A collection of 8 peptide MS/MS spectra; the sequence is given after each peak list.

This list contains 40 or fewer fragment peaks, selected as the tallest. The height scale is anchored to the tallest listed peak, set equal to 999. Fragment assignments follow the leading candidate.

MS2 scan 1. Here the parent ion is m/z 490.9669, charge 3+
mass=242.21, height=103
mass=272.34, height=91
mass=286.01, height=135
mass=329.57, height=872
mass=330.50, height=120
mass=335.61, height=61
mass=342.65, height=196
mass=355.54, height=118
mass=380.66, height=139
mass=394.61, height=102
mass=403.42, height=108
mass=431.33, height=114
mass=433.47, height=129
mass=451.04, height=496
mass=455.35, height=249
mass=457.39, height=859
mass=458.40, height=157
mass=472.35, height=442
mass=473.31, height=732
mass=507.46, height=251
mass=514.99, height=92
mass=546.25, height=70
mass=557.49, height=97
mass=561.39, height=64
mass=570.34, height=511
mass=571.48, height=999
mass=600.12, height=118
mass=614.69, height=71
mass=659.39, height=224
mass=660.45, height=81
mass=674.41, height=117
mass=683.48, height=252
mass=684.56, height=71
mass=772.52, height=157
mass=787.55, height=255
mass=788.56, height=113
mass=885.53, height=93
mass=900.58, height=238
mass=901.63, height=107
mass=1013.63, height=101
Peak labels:
* 457.39 = y4
* 570.34 = y5
* 286.01 = y5²⁺
* 683.48 = y6
* 342.65 = y6²⁺
* 455.35 = y8²⁺
* 614.69 = y11²⁺
* 242.21 = b2
* 561.39 = b5
* 674.41 = b6
* 787.55 = b7
* 394.61 = b7²⁺
* 900.58 = b8
* 451.04 = b8²⁺
* 1013.63 = b9
* 507.46 = b9²⁺
* 571.48 = b10²⁺
* 600.12 = b11²⁺
* 272.34 = y2 or b5-H2O²⁺
* 458.40 = y4 iso1
* 684.56 = y6 iso1
* 788.56 = b7 iso1
* 901.63 = b8 iso1
First choice: LKFGDLLLLQGPR as its M+1 isotope
Chance of being right: 0.99
Competing matches: none

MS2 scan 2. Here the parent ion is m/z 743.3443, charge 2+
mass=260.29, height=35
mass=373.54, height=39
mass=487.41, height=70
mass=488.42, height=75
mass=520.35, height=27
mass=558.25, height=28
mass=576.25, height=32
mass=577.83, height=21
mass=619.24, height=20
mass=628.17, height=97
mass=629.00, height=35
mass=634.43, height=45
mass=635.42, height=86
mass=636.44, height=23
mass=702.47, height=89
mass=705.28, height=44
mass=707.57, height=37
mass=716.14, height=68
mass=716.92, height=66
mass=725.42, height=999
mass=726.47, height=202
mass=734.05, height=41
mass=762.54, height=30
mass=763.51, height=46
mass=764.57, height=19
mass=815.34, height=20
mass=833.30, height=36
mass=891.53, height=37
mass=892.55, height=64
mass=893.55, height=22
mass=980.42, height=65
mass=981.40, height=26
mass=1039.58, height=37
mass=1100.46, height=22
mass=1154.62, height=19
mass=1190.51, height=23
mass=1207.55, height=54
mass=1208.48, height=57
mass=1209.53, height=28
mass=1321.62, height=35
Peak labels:
* 260.29 = y2
* 488.42 = y4
* 635.42 = y5
* 763.51 = y6
* 892.55 = y7
* 1039.58 = y8
* 520.35 = y8²⁺
* 1154.62 = y9
* 577.83 = y9²⁺
* 628.17 = y10²⁺
* 576.25 = b5-H2O
* 705.28 = b6-H2O
* 833.30 = b7-H2O
* 980.42 = b8-H2O
* 1208.48 = b10-H2O
* 1321.62 = b11-H2O
* 636.44 = y5 iso1
* 764.57 = y6 iso1
* 893.55 = y7 iso1
First choice: ETTDM[Oxidation]EQFN[Deamidated]LLK
Chance of being right: 0.90
Competing matches: none

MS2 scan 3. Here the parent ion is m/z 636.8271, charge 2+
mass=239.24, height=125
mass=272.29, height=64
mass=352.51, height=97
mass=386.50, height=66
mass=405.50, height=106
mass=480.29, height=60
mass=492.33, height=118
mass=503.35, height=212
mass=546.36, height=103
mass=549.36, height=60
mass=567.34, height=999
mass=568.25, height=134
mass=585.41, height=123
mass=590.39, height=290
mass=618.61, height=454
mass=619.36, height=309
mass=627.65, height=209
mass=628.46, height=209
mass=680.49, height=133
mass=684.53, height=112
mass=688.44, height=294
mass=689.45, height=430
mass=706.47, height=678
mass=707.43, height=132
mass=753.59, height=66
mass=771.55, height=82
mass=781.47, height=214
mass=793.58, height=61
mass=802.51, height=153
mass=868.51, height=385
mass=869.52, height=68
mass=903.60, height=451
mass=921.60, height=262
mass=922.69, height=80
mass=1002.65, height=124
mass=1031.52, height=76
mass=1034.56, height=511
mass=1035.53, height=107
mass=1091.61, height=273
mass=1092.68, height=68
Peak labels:
* 239.24 = y2
* 480.29 = y4
* 567.34 = y5
* 680.49 = y6
* 781.47 = y7
* 868.51 = y8
* 1031.52 = y9
* 492.33 = b5
* 706.47 = b7
* 793.58 = b8
* 921.60 = b9
* 1034.56 = b10
* 1091.61 = b11
* 549.36 = y5-H2O
* 688.44 = b7-H2O
* 903.60 = b9-H2O
* 568.25 = y5 iso1
* 707.43 = b7 iso1
* 869.52 = y8 iso1
* 922.69 = b9 iso1
* 1035.53 = b10 iso1
* 1092.68 = b11 iso1
First choice: GLAYSTISQLGY
Chance of being right: 0.99
Competing matches: none

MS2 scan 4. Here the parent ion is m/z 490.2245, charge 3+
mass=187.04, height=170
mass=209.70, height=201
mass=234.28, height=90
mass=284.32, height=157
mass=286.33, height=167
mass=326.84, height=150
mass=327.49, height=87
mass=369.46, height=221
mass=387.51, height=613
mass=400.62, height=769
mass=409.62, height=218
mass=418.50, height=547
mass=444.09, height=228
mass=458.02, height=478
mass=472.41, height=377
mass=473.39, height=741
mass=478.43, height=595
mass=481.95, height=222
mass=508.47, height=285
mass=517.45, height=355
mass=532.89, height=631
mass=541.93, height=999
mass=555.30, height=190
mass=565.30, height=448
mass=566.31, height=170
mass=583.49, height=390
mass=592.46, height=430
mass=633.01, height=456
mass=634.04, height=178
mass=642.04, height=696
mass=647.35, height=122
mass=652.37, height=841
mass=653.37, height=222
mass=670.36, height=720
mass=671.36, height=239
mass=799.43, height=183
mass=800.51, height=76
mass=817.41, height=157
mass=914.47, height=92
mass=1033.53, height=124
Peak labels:
* 583.49 = y9²⁺
* 647.35 = b11²⁺
* 473.39 = b8-H2O²⁺
First choice: DGEVRNYEAQMR as its M+1 isotope
Chance of being right: 0.90
Competing matches: none

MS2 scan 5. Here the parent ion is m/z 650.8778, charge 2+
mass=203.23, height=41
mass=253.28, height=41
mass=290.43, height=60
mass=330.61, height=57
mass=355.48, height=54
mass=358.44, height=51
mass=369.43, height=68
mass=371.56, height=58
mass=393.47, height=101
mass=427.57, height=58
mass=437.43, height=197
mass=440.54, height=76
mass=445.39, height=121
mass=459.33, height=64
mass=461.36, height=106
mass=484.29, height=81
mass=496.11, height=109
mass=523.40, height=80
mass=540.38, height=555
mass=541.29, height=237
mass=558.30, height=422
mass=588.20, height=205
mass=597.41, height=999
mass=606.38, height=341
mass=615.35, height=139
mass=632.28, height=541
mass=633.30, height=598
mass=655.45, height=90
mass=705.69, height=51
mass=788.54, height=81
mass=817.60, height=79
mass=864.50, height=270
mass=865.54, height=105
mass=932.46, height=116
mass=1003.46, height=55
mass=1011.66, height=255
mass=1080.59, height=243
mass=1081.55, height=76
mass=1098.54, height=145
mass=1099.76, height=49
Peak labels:
* 203.23 = y2
* 437.43 = y4
* 817.60 = y8
* 932.46 = y9
* 1003.46 = y10
* 369.43 = b4
* 484.29 = b5
* 864.50 = b9
* 1011.66 = b10
* 1098.54 = b11
* 523.40 = b6-H2O
* 1080.59 = b11-H2O
* 865.54 = b9 iso1
* 1081.55 = b11-H2O iso1
First choice: ALLADGLPIFSLA
Chance of being right: 0.99
Competing matches: none

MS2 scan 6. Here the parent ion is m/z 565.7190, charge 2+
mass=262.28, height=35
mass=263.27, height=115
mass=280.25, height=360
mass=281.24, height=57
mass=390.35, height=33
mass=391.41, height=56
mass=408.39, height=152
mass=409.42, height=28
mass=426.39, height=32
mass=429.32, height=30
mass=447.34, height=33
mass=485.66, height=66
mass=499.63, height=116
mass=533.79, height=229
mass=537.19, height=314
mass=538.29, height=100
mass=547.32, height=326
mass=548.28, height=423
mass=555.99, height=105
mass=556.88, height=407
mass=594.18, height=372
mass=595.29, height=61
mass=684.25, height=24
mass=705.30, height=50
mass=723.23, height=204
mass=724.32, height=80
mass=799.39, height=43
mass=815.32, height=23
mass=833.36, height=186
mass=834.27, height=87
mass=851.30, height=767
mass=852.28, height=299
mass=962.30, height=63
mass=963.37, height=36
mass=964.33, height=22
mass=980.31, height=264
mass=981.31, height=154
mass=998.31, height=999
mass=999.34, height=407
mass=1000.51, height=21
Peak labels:
* 280.25 = y2
* 537.19 = y4
* 684.25 = y5
* 799.39 = y6
* 447.34 = b4
* 594.18 = b5
* 723.23 = b6
* 851.30 = b7
* 998.31 = b8
* 705.30 = b6-H2O
* 833.36 = b7-H2O
* 980.31 = b8-H2O
* 556.88 = precursor-H2O²⁺
* 538.29 = y4 iso1
* 595.29 = b5 iso1
* 724.32 = b6 iso1
* 852.28 = b7 iso1
* 999.34 = b8 iso1
First choice: ETTDM[Oxidation]EQFN
Chance of being right: 0.99
Competing matches: none

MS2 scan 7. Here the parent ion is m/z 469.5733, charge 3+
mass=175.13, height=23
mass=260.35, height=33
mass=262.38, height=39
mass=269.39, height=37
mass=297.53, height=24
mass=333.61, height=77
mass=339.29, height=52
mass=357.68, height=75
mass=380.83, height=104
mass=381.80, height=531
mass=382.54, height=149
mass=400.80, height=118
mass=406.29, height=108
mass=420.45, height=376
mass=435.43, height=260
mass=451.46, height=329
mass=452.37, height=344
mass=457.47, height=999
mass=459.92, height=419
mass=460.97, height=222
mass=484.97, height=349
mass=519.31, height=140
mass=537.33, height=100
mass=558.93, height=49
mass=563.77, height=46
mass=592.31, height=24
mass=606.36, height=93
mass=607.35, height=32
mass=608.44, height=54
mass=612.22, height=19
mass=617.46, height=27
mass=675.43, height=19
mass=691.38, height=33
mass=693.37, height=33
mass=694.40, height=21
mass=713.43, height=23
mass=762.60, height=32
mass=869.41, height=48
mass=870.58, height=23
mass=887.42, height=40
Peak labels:
* 175.13 = y1
* 262.38 = y2
* 420.45 = y4
* 519.31 = y5
* 260.35 = y5²⁺
* 606.36 = y6
* 693.37 = y7
* 617.46 = y12²⁺
* 713.43 = b7
* 400.80 = b8²⁺
* 887.42 = b9
* 537.33 = b11²⁺
* 558.93 = y11-H2O²⁺
* 435.43 = b9-H2O²⁺
* 484.97 = b10-H2O²⁺
* 607.35 = y6 iso1
First choice: ATVQANQSSVSASR as its M+1 isotope
Chance of being right: 0.99
Competing matches: none

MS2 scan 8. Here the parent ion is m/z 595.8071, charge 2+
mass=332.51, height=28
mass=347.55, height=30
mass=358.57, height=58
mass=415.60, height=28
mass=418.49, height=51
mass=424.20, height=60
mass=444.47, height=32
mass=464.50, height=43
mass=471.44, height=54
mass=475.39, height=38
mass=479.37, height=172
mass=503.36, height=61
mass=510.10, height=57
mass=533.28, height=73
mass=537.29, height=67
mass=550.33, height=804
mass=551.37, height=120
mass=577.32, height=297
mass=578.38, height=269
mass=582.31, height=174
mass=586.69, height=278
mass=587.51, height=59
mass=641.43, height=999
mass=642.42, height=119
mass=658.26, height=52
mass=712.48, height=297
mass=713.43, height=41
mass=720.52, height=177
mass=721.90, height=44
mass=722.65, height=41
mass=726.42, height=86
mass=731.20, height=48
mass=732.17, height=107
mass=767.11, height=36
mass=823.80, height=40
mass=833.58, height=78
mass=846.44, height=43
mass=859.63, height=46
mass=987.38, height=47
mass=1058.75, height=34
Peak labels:
* 479.37 = y4
* 550.33 = y5
* 720.52 = y7
* 833.58 = y8
* 471.44 = b4
* 641.43 = b6
* 712.48 = b7
* 859.63 = b8
* 533.28 = y5-NH3
* 586.69 = precursor-H2O²⁺
* 551.37 = y5 iso1
* 642.42 = b6 iso1
* 713.43 = b7 iso1
First choice: DEILGLAFQAN
Chance of being right: 0.99
Competing matches: none

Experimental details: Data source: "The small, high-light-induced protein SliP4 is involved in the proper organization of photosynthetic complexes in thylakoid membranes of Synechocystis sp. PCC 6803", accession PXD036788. Source species: Synechocystis sp. PCC 6803. The peptides result from digestion with trypsin. The measurements were made on LTQ Orbitrap Velos. MS2 resolution: low (0.5 m/z tolerance).